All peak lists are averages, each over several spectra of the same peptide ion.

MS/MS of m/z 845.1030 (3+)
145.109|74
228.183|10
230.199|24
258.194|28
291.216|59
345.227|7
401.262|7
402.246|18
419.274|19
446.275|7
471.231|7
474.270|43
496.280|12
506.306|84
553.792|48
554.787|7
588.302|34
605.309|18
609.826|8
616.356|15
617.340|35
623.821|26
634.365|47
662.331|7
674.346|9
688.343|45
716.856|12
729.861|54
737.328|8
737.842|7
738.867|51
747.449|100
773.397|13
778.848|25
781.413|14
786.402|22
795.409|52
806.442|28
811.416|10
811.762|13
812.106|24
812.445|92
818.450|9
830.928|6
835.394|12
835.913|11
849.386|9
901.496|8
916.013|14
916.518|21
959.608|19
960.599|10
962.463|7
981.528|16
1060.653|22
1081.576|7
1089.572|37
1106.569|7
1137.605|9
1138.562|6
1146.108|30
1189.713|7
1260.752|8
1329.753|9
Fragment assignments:
291.216,y1 +K(itraq4)
419.274,y2 +Q
506.306,y3 +S
634.365,y4 +Q
747.449,y5 +L
959.608,y7 +LV
1060.653,y8 +T
1138.562,y18²⁺
258.194,b1 +(itraq4)-I
345.227,b2 +S
474.270,b3 +E
605.309,b4 +M
662.331,b5 +G
496.280,b7²⁺ +GK(itraq4)
1106.569,b8 +D
553.792,b8²⁺
737.328,b11²⁺ +S(ph)AE
401.262,y2-H2O
402.246,y2-NH3
616.356,y4-H2O
617.340,y4-NH3
1329.753,y11-H3PO4
916.013,y15-H3PO4²⁺
981.528,y16-H3PO4²⁺
588.302,b9-H3PO4²⁺
623.821,b10-H3PO4²⁺
688.343,b11-H3PO4²⁺
738.867,b12-H3PO4²⁺
778.848,b12-H2O²⁺
795.409,b13-H3PO4²⁺
835.394,b13-H2O²⁺
901.496,b15-H3PO4²⁺
230.199,a1
446.275,a3
812.445,parent-H3PO4³⁺
145.109,cleaved tag
737.842,b11²⁺ iso1
916.518,y15-H3PO4²⁺ iso1
960.599,y7 iso1
Likeliest peptide: (itraq4)-ISEMGGK(itraq4)DS(ph)AETLVLQSQK(itraq4) [high, 99%]
Bonds covered: 14 of 18

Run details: Sample organism: Mus musculus. Frag. method: HCD.